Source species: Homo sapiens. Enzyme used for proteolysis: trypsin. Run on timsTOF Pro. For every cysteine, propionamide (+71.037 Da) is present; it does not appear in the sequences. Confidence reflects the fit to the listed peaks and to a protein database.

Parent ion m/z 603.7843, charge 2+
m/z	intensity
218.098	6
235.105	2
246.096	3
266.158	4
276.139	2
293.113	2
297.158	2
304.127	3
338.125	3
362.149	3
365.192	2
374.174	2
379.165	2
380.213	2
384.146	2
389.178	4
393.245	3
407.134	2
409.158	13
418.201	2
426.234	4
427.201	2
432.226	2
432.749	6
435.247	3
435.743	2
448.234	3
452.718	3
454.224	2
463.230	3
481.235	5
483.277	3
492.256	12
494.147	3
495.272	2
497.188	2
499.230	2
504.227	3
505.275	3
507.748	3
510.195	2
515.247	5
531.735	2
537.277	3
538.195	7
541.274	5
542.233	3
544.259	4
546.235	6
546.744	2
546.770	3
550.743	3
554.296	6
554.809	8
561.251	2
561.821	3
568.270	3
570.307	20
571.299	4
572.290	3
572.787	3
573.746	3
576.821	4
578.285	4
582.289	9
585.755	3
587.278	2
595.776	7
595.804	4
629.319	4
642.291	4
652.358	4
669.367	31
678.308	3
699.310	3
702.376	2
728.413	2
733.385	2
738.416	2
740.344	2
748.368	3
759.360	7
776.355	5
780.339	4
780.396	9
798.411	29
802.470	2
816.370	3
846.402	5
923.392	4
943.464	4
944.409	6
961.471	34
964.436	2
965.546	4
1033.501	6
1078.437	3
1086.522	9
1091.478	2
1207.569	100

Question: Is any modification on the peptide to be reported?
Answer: None to report.

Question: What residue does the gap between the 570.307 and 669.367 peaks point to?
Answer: The gap is 99.060, which matches valine (V), residue mass 99.068.

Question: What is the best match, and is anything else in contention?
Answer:
1) CAYEVSQAHK (very strong)

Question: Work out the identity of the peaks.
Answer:
218.098 a2
246.096 b2
409.158 b3
481.235 y8++
507.748 y9-H2O++
538.195 b4
570.307 y5
669.367 y6
780.396 y7-H2O
798.411 y7
923.392 b8
943.464 y8-H2O
961.471 y8

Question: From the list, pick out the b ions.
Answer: b2, b3, b4 and b8.

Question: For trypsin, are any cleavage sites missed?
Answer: Missed sites: 0.

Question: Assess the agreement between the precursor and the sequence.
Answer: m/z calculated: 603.7822. Resulting error: +3.4 ppm.